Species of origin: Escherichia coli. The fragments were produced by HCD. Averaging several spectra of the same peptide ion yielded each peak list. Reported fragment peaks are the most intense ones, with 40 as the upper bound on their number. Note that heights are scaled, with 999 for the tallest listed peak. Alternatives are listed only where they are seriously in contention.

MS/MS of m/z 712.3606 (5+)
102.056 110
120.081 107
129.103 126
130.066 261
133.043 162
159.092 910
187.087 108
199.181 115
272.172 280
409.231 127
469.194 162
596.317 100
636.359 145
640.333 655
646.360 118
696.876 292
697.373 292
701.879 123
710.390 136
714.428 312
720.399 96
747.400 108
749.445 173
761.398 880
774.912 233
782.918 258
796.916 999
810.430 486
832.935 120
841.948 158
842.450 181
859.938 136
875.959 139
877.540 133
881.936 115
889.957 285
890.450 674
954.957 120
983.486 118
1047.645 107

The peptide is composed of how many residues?
The peptide has 30 residues.

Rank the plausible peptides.
NRVPEIRPAMDLEAWC(+57.02)AEQDEGLKLNLHPR
Reliability: almost certain, 99%

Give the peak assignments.
272.172  y2
409.231  y3
636.359  y5
749.445  y6
877.540  y7
1047.645  y9
646.360  y11++
710.390  y12++
774.912  y13++
810.430  y14++
890.450  y15++
983.486  y16++
596.317  b5
640.333  b11++
696.876  b12++
761.398  b13++
796.916  b14++
889.957  b15++
701.879  y12-NH3++
881.936  y15-NH3++
102.056  imm. E
133.043  imm. C(cam)
159.092  imm. W
697.373  b12++ M+1

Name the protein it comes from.
Ribosomal RNA small subunit methyltransferase E (rsmE, P0AGL7), residues 145 to 174.

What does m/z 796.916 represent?
Peak m/z 796.916 -> b14++: the first 14 residues (NRVPEIRPAMDLEA), charge 2+.

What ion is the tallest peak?
m/z 796.916 = b14++; the first 14 residues (NRVPEIRPAMDLEA), charge 2+.